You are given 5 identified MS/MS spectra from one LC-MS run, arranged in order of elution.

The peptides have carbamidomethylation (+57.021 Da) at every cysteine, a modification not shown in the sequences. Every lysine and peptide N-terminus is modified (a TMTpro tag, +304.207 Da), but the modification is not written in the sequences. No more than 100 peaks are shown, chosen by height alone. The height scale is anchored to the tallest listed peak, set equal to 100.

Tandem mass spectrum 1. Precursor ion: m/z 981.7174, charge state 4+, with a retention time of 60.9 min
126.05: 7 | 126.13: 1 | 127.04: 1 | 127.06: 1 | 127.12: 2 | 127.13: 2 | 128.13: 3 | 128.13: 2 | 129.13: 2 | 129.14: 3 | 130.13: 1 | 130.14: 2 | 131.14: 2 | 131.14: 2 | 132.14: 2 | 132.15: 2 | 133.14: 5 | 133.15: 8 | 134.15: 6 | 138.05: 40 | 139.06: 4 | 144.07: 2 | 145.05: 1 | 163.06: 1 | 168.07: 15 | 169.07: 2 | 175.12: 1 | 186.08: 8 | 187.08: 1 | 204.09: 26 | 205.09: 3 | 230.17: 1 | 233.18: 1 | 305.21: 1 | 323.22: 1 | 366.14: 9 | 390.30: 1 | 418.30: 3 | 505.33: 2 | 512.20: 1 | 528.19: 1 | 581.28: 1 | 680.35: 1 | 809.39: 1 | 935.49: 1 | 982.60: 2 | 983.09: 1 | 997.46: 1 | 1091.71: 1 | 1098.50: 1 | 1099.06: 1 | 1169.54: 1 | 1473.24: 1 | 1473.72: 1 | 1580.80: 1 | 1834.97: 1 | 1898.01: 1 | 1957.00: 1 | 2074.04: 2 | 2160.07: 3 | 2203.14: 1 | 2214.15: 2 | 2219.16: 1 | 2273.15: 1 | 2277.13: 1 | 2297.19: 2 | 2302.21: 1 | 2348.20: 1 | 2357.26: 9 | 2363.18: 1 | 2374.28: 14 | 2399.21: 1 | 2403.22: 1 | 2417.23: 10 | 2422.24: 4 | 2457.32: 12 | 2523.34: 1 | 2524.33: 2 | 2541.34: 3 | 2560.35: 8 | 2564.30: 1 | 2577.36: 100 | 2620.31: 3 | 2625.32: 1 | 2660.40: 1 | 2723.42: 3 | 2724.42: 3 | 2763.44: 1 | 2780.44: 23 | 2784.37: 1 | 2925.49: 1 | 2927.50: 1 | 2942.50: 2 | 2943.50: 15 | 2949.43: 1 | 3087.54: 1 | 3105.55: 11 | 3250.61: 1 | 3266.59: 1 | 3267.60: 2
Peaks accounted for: 680.35 is y5 | 997.46 is y8 | 1098.50 is y9 | 418.30 is b1 | 505.33 is b2 | 138.05 is HexNAc fragment oxonium | 144.07 is HexNAc fragment oxonium | 168.07 is HexNAc-2H2O oxonium | 186.08 is HexNAc-H2O oxonium | 204.09 is HexNAc oxonium | 366.14 is HexHexNAc oxonium | 528.19 is Hex2HexNAc oxonium | 2374.28 is Y0 | 2577.36 is Y1 | 2723.42 is Y1+Fuc | 2780.44 is Y2 | 2942.50 is Y3 | 305.21 is cleaved tag | 126.13 is reporter ion | 127.12 is reporter ion | 127.13 is reporter ion | 128.13 is reporter ion | 128.13 is reporter ion | 129.13 is reporter ion | 129.14 is reporter ion | 130.13 is reporter ion | 130.14 is reporter ion | 131.14 is reporter ion | 131.14 is reporter ion | 132.14 is reporter ion | 132.15 is reporter ion | 133.14 is reporter ion | 133.15 is reporter ion | 134.15 is reporter ion | 139.06 is HexNAc fragment oxonium isotope | 169.07 is HexNAc-2H2O oxonium isotope | 187.08 is HexNAc-H2O oxonium isotope | 205.09 is HexNAc oxonium isotope | 2724.42 is Y1+Fuc isotope
Candidates, best first:
1. ISPGKNATGMEVGWYR, glycosylated (about 1550 Da of glycan, composition uncertain) | 90%

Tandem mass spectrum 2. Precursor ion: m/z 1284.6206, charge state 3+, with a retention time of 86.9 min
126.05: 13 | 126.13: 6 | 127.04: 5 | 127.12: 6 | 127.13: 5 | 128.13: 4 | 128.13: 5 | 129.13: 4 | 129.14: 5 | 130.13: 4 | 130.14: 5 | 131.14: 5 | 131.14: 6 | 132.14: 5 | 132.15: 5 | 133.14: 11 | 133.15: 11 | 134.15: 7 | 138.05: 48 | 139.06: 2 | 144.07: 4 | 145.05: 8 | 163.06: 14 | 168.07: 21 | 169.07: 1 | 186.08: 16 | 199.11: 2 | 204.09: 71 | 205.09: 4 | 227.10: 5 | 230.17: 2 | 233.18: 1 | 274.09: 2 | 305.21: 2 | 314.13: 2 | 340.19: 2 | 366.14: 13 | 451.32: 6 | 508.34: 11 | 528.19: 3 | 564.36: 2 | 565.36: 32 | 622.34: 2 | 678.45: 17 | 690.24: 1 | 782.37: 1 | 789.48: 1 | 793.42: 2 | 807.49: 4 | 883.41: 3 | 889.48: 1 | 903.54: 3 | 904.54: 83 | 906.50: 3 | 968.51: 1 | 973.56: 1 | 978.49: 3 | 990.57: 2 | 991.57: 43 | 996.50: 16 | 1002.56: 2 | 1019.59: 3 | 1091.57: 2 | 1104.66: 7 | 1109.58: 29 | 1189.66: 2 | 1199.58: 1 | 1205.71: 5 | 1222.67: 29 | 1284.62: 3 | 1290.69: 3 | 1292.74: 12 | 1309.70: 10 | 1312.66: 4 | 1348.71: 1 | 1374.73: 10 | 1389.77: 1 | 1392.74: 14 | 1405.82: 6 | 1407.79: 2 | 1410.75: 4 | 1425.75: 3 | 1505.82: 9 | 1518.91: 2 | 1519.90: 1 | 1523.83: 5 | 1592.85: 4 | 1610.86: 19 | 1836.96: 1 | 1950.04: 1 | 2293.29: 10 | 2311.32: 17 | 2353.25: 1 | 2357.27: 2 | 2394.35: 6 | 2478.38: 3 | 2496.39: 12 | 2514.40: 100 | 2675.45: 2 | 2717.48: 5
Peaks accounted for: 451.32 is y1 | 508.34 is y2 | 565.36 is y3 | 678.45 is y4 | 807.49 is y5 | 904.54 is y6 | 991.57 is y7 | 1104.66 is y8 | 1205.71 is y9 | 1292.74 is y10 | 1405.82 is y11 | 1518.91 is y12 | 793.42 is b4 | 906.50 is b5 | 1019.59 is b6 | 1407.79 is b10 | 789.48 is y5-H2O | 973.56 is y7-H2O | 889.48 is b5-NH3 | 1002.56 is b6-NH3 | 1189.66 is b8-H2O | 1389.77 is b10-H2O | 138.05 is HexNAc fragment oxonium | 144.07 is HexNAc fragment oxonium | 168.07 is HexNAc-2H2O oxonium | 186.08 is HexNAc-H2O oxonium | 204.09 is HexNAc oxonium | 366.14 is HexHexNAc oxonium | 528.19 is Hex2HexNAc oxonium | 2311.32 is Y0 | 2514.40 is Y1 | 2717.48 is Y2 | 1284.62 is prec+++ | 199.11 is internal-PE-CO | 227.10 is internal-PE | 314.13 is internal-SPE | 340.19 is internal-PEL | 305.21 is cleaved tag | 126.13 is reporter ion | 127.12 is reporter ion | 127.13 is reporter ion | 128.13 is reporter ion | 128.13 is reporter ion | 129.13 is reporter ion | 129.14 is reporter ion | 130.13 is reporter ion | 130.14 is reporter ion | 131.14 is reporter ion | 131.14 is reporter ion | 132.14 is reporter ion | 132.15 is reporter ion | 133.14 is reporter ion | 133.15 is reporter ion | 134.15 is reporter ion | 139.06 is HexNAc fragment oxonium isotope | 169.07 is HexNAc-2H2O oxonium isotope | 205.09 is HexNAc oxonium isotope
Candidates, best first:
1. N(HexNAc2Hex7)CTLLLSTLSPELGGK | 90%
Calculated mass: 3850.8399 Da; Error: +0.0 ppm; From protein: Myelin-associated glycoprotein (Mag, P07722); Position in protein: 99-114; Taxon: Rattus norvegicus

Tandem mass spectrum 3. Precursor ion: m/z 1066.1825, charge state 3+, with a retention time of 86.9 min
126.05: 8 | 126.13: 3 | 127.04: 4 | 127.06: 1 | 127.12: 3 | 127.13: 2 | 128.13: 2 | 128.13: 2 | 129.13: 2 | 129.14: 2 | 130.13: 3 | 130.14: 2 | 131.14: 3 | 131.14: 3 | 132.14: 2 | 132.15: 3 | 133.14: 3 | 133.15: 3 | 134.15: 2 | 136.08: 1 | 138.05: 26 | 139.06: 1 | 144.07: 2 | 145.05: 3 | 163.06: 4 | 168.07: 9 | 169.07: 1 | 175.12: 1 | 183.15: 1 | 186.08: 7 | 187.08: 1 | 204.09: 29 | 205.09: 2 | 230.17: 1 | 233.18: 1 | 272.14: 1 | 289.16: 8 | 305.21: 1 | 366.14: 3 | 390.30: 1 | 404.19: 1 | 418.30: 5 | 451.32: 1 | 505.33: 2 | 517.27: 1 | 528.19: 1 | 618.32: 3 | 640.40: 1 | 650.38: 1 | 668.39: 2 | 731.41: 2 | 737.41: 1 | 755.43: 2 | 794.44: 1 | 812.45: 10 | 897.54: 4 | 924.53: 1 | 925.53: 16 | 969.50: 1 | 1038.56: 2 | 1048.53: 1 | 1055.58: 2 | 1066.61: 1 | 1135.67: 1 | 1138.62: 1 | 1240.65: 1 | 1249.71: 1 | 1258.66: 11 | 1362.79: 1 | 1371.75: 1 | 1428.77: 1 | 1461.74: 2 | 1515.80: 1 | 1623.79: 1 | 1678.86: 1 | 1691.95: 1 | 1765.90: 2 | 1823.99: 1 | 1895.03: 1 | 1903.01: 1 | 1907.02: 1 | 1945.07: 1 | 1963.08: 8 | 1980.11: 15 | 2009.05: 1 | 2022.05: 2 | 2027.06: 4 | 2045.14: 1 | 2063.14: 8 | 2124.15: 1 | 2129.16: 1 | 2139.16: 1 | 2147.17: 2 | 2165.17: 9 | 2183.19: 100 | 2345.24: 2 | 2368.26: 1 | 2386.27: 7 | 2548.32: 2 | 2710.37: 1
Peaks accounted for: 289.16 is y2 | 404.19 is y3 | 517.27 is y4 | 618.32 is y5 | 731.41 is y6 | 1055.58 is y9 | 418.30 is b1 | 505.33 is b2 | 668.39 is b3 | 755.43 is b4 | 812.45 is b5 | 925.53 is b6 | 1362.79 is b10 | 1038.56 is y9-NH3 | 390.30 is a1 | 897.54 is a6 | 138.05 is HexNAc fragment oxonium | 144.07 is HexNAc fragment oxonium | 168.07 is HexNAc-2H2O oxonium | 186.08 is HexNAc-H2O oxonium | 204.09 is HexNAc oxonium | 366.14 is HexHexNAc oxonium | 1980.11 is Y0 | 2183.19 is Y1 | 2386.27 is Y2 | 2548.32 is Y3 | 305.21 is cleaved tag | 126.13 is reporter ion | 127.12 is reporter ion | 127.13 is reporter ion | 128.13 is reporter ion | 128.13 is reporter ion | 129.13 is reporter ion | 129.14 is reporter ion | 130.13 is reporter ion | 130.14 is reporter ion | 131.14 is reporter ion | 131.14 is reporter ion | 132.14 is reporter ion | 132.15 is reporter ion | 133.14 is reporter ion | 133.15 is reporter ion | 134.15 is reporter ion | 139.06 is HexNAc fragment oxonium isotope | 169.07 is HexNAc-2H2O oxonium isotope | 187.08 is HexNAc-H2O oxonium isotope | 205.09 is HexNAc oxonium isotope
Candidates, best first:
1. LSYSGIPLN(HexNAc2Hex5)LTLDNR | 90%
Calculated mass: 3195.5241 Da; Error: +0.5 ppm; From protein: Gamma-aminobutyric acid receptor subunit beta-1 (Gabrb1, P15431); Position in protein: 97-111; Taxon: Rattus norvegicus

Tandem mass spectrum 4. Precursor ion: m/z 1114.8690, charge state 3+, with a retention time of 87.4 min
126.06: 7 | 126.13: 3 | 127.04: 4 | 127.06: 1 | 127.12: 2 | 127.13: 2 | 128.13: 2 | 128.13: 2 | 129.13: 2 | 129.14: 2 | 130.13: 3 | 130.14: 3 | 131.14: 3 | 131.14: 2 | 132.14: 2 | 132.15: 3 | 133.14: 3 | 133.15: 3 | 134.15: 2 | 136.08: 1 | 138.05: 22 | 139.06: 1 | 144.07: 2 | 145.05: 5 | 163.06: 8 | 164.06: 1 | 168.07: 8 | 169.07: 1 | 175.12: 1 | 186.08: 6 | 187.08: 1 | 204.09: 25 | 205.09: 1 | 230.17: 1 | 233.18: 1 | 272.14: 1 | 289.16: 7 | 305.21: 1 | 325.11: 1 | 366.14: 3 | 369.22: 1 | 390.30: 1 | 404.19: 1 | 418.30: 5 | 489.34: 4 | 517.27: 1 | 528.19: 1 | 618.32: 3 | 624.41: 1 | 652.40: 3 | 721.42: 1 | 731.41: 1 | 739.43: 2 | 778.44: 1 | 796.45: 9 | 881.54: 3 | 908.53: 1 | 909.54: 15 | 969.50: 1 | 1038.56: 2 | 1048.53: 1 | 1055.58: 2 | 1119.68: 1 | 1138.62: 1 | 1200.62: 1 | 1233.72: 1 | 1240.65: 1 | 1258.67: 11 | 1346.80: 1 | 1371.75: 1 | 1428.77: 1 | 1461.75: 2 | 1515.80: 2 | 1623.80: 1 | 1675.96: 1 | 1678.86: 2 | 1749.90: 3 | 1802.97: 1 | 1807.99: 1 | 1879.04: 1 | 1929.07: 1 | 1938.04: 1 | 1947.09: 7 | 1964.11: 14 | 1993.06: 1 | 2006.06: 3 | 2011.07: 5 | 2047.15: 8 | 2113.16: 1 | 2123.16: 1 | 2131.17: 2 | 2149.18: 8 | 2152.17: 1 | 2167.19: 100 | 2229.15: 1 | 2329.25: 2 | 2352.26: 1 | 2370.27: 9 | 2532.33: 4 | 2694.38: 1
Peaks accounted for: 289.16 is y2 | 404.19 is y3 | 517.27 is y4 | 618.32 is y5 | 731.41 is y6 | 1055.58 is y9 | 418.30 is b1 | 489.34 is b2 | 652.40 is b3 | 739.43 is b4 | 796.45 is b5 | 909.54 is b6 | 1346.80 is b10 | 1038.56 is y9-NH3 | 778.44 is b5-H2O | 390.30 is a1 | 881.54 is a6 | 138.05 is HexNAc fragment oxonium | 144.07 is HexNAc fragment oxonium | 168.07 is HexNAc-2H2O oxonium | 186.08 is HexNAc-H2O oxonium | 204.09 is HexNAc oxonium | 366.14 is HexHexNAc oxonium | 1964.11 is Y0 | 2167.19 is Y1 | 2370.27 is Y2 | 2532.33 is Y3 | 2694.38 is Y4 | 305.21 is cleaved tag | 126.13 is reporter ion | 127.12 is reporter ion | 127.13 is reporter ion | 128.13 is reporter ion | 128.13 is reporter ion | 129.13 is reporter ion | 129.14 is reporter ion | 130.13 is reporter ion | 130.14 is reporter ion | 131.14 is reporter ion | 131.14 is reporter ion | 132.14 is reporter ion | 132.15 is reporter ion | 133.14 is reporter ion | 133.15 is reporter ion | 134.15 is reporter ion | 139.06 is HexNAc fragment oxonium isotope | 169.07 is HexNAc-2H2O oxonium isotope | 187.08 is HexNAc-H2O oxonium isotope | 205.09 is HexNAc oxonium isotope
Candidates, best first:
1. LAYSGIPLN(HexNAc2Hex6)LTLDNR | 90%
Calculated mass: 3341.5820 Da; Error: +0.9 ppm; From protein: Gamma-aminobutyric acid receptor subunit beta-3 (Gabrb3, P63079); Position in protein: 97-111; Taxon: Rattus norvegicus

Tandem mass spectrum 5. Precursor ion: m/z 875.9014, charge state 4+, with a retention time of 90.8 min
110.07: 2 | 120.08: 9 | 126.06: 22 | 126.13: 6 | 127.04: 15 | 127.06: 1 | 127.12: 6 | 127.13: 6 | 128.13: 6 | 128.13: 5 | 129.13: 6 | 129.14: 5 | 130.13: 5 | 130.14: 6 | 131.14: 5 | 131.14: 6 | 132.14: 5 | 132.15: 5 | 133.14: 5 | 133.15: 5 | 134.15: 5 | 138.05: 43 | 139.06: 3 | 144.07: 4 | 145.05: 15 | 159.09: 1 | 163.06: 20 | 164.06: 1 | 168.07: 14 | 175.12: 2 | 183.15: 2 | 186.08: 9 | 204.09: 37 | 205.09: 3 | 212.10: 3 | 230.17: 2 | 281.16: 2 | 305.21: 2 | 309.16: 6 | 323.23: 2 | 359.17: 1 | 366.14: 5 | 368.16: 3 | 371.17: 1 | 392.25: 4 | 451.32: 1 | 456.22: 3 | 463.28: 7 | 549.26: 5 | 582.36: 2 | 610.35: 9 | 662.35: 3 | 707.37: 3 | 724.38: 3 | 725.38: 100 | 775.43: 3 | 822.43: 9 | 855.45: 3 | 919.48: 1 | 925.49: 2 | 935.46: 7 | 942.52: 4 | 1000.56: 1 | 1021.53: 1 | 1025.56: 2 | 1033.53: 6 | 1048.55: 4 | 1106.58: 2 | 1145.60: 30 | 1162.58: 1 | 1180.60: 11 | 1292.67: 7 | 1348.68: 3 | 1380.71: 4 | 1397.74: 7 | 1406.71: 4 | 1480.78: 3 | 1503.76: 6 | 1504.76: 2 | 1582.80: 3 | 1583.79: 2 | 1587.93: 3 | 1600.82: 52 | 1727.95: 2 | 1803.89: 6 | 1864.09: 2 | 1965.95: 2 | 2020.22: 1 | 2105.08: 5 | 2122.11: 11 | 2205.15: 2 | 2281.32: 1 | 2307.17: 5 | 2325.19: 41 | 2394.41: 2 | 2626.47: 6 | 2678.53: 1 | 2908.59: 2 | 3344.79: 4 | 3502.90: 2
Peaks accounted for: 175.12 is y1 | 942.52 is y8 | 1397.74 is y12 | 392.25 is b1 | 463.28 is b2 | 610.35 is b3 | 725.38 is b4 | 822.43 is b5 | 919.48 is b6 | 1033.53 is b7 | 1180.60 is b8 | 925.49 is y8-NH3 | 1380.71 is y12-NH3 | 707.37 is b4-H2O | 1162.58 is b8-H2O | 582.36 is a3 | 138.05 is HexNAc fragment oxonium | 144.07 is HexNAc fragment oxonium | 168.07 is HexNAc-2H2O oxonium | 186.08 is HexNAc-H2O oxonium | 204.09 is HexNAc oxonium | 366.14 is HexHexNAc oxonium | 2122.11 is Y0 | 2325.19 is Y1 | 212.10 is internal-PN | 309.16 is internal-PPN | 359.17 is internal-PNF | 371.17 is internal-PIC | 456.22 is internal-PPNF | 120.08 is Imm-F | 305.21 is cleaved tag | 126.13 is reporter ion | 127.12 is reporter ion | 127.13 is reporter ion | 128.13 is reporter ion | 128.13 is reporter ion | 129.13 is reporter ion | 129.14 is reporter ion | 130.13 is reporter ion | 130.14 is reporter ion | 131.14 is reporter ion | 131.14 is reporter ion | 132.14 is reporter ion | 132.15 is reporter ion | 133.14 is reporter ion | 133.15 is reporter ion | 134.15 is reporter ion | 139.06 is HexNAc fragment oxonium isotope | 205.09 is HexNAc oxonium isotope
Candidates, best first:
1. SAFDPPNFPICLLGN(HexNAc2Hex6)R | 90%
Calculated mass: 3499.5759 Da; Error: +0.2 ppm; From protein: Solute carrier family 12 member 5 (Slc12a5, Q63633); Position in protein: 300-315; Taxon: Rattus norvegicus

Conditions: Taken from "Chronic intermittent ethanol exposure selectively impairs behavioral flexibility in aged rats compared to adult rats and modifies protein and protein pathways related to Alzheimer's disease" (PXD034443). The material is from Rattus norvegicus. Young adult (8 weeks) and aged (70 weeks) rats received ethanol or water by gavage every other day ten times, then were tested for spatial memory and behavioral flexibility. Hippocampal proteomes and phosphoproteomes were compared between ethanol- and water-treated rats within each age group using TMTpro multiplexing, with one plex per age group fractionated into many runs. The sample: material: hippocampus; time: young adult (8 weeks old at start); tmt mix: ethanol gavage and water gavage rats; fraction: 10. Proteins were proteolysed with trypsin. Mass spectrometer: Q Exactive HF.